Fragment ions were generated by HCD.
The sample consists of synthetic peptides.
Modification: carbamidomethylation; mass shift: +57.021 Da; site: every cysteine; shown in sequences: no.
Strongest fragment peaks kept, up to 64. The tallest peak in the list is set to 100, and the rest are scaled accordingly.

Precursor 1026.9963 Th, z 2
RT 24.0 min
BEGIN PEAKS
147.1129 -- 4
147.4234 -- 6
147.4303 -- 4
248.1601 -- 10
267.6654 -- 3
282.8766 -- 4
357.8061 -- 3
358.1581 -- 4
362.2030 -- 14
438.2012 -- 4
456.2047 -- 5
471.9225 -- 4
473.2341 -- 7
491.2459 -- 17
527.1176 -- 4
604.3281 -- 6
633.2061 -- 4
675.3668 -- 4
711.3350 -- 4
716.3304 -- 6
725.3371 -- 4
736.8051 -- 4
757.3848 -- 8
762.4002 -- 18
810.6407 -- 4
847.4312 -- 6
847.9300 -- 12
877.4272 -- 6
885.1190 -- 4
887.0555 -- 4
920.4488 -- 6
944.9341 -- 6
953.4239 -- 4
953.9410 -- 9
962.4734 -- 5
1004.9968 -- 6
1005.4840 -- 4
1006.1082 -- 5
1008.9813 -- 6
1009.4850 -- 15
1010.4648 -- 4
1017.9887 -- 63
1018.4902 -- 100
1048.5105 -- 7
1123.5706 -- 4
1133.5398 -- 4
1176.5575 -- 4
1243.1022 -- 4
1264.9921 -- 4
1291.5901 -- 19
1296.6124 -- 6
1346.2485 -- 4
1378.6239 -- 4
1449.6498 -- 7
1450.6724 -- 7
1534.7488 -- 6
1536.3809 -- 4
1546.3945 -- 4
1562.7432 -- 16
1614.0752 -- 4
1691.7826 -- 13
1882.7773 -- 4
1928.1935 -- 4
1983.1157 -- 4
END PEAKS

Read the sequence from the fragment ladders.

The precursor appears at m/z 1026.9963 with charge 2+; its neutral mass is 2051.978 Da.

y fragments, read from the C-terminus, starting with one water and one proton (19.018):
y1 147.1129: +128.0951 = K
y2 248.1601: +101.0472 = T
y3 362.2030: +114.0429 = N
y4 491.2459: +129.0429 = E
y5 604.3281: +113.0822 = L/I
y6 675.3668: +71.0387 = A
y7 762.4002: +87.0334 = S
y8 877.4272: +115.0270 = D
y9 1005.4840: +128.0568 = Q
y10 1133.5398: +128.0558 = Q
y11 1296.6124: +163.0726 = Y
From the end of the y ladder to the whole peptide (MH+): 756.37 = an open gap

b series | from N-terminus | start H+ (1.007):
b ion 757.3848: +756.3775 = an open gap
b ion 920.4488: +163.0640 = Y
b ion 1048.5105: +128.0617 = Q
b ion 1176.5575: +128.0470 = Q
b ion 1291.5901: +115.0326 = D
b ion 1378.6239: +87.0338 = S
b ion 1449.6498: +71.0259 = A
b ion 1562.7432: +113.0934 = L/I
b ion 1691.7826: +129.0394 = E
From the last b ion up to MH+ less water: 343.19 = an open gap

Result: <756.3775>YQQDSALENTK, incomplete where a mass is shown. Read L as L or I.

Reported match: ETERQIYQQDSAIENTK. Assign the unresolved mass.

756.3775: ETERQI, 756.377 by calculation
The whole peptide comes to 2051.976 Da, against 2051.978 measured.

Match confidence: 99%
Assigned peaks: {"147.11": "y1", "248.16": "y2", "362.20": "y3", "473.23": "y4-H2O", "491.25": "y4", "604.33": "y5", "675.37": "y6", "716.33": "b12-H2O²⁺", "725.34": "b12²⁺", "757.38": "b6", "762.40": "y7", "847.43": "y14²⁺", "847.93": "y14²⁺ M+1", "877.43": "y8", "920.45": "b7", "944.93": "b16-H2O²⁺", "953.94": "b16²⁺", "962.47": "y16²⁺", "1005.48": "y9", "1017.99": "prec-H2O²⁺", "1018.49": "prec-NH3²⁺", "1048.51": "b8", "1133.54": "y10", "1176.56": "b9", "1291.59": "b10", "1296.61": "y11", "1378.62": "b11", "1449.65": "b12", "1534.75": "a13", "1562.74": "b13", "1691.78": "b14"}